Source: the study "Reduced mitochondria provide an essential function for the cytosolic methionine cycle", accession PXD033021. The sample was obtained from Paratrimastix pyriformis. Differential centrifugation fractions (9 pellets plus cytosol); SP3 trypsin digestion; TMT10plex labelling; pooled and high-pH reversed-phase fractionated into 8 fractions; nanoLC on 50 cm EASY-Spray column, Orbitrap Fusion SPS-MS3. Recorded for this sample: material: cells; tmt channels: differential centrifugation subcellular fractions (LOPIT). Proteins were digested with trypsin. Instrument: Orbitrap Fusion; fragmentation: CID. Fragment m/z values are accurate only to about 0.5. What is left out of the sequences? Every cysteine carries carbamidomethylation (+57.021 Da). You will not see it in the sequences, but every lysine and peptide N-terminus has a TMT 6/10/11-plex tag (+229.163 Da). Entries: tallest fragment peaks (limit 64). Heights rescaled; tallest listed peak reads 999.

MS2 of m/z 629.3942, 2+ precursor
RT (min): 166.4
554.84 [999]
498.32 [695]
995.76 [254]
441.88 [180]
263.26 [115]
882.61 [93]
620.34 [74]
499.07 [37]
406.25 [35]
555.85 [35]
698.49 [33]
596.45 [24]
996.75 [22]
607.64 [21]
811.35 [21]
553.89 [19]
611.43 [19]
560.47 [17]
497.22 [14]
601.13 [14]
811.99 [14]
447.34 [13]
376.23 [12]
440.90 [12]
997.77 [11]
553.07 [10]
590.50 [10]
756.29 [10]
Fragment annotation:
b7 995.76
y2 263.26
b6 882.61
precursor-H2O²⁺ 620.34
b4 698.49
b7+i 996.75
b5 811.35
Candidate sequences:
- IVQQIAILM | 0.99
Modified residues: only the fixed ones
Monoisotopic mass: 1256.7729 Da
Share of listed intensity explained: 22%
Bond coverage: 4 of 8
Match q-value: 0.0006
Protein: Splicing factor 3B subunit 1 (PAPYR_8984, A0ABQ8UEZ7)
Residues: 207-215
Peptide ends: one end was not made by the enzyme